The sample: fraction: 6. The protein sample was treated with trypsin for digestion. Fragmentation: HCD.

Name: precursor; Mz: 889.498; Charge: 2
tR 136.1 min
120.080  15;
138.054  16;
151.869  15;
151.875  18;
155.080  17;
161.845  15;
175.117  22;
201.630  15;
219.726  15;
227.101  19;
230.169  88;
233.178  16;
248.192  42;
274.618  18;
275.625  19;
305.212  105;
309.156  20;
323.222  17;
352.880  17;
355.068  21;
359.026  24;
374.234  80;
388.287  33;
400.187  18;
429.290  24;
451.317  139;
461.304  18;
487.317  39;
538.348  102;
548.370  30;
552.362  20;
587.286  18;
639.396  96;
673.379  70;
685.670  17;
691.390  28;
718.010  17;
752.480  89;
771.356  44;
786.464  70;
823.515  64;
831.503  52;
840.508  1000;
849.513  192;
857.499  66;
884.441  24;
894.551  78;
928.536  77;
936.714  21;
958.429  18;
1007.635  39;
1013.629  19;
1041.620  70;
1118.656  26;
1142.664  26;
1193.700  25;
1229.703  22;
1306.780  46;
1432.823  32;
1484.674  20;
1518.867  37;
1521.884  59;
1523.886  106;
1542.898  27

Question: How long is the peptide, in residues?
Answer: It contains 11 residues.

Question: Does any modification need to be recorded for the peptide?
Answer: Yes - a TMTpro tag on the N-terminus, phosphorylation on S1 and a TMTpro tag on K11.

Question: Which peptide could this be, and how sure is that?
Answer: (tmtpro)-S(ph)LGEIAALTSK(tmtpro) (confident)

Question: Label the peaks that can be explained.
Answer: 305.212 (tag ion); 451.317 (y1+); 487.317 (b2-H3PO4+); 538.348 (y2+); 639.396 (y3+); 673.379 (b4-H3PO4+); 752.480 (y4+); 771.356 (b4+); 786.464 (b5-H3PO4+); 823.515 (y5+); 840.508 (parent-H3PO4++); 857.499 (b6-H3PO4+); 884.441 (b5+); 894.551 (y6+); 928.536 (b7-H3PO4+); 1007.635 (y7+); 1041.620 (b8-H3PO4+); 1118.656 (y8-H2O+); 1142.664 (b9-H3PO4+); 1193.700 (y9+); 1229.703 (b10-H3PO4+); 1306.780 (y10+)

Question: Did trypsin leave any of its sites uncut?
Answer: None were missed.

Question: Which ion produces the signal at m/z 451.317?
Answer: That's y1+ at m/z 451.317, in other words the last residue (K), charge 1+.

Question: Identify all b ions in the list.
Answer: b4 and b5.